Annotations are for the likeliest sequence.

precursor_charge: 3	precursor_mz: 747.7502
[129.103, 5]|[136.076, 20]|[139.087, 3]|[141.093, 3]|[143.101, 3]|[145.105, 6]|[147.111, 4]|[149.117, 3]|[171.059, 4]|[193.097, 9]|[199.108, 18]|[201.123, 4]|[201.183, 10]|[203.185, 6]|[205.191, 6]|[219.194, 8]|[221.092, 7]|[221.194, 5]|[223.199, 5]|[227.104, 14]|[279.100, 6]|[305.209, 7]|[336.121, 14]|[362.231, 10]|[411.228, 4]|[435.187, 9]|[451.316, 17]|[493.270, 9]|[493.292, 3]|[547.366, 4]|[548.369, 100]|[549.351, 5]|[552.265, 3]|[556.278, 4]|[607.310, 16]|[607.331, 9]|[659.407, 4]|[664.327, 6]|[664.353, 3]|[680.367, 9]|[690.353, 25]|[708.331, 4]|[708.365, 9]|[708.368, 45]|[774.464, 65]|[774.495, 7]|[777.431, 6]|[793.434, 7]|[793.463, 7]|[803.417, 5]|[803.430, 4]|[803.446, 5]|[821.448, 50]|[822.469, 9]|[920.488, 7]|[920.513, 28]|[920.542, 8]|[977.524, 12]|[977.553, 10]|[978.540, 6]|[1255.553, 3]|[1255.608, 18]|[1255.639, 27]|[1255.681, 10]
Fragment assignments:
136.08	Imm-Y
193.10	int GY-28
199.11	int PE-28
221.09	int GY
227.10	int PE
305.21	cleaved tag
362.23	b1
435.19	int VGYD
451.32	y1
493.27	b2
548.37	y2
607.31	b3
659.41	y3-18
680.37	a4
690.35	b4-18
708.37	b4
774.46	y4
803.45	b5-18
821.45	b5
920.51	b6
977.55	b7
1255.64	b9
Best hit: (itraq8)-GMNTLVGYDLVPEPK(itraq8)
Confidence: almost certain, 99%
Modified residues: an iTRAQ 8-plex tag on the N-terminus and an iTRAQ 8-plex tag on K15; Precursor error: -2.2 ppm; Matched intensity: 61%; Cleavages seen: 11 of 14; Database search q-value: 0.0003; Protein: Cytochrome c oxidase subunit 5A, mitochondrial (COX5A, A0ABI7ZZQ5); Protein positions: 75-89; Order taken from the database: Y8-D9, L10-V11, P12-E13

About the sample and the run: The sample was prepared from Felis catus. Recorded for this sample: time: 7 days post-infection. Proteolytic enzyme: trypsin. Measurements were performed with TripleTOF 5600 as the instrument.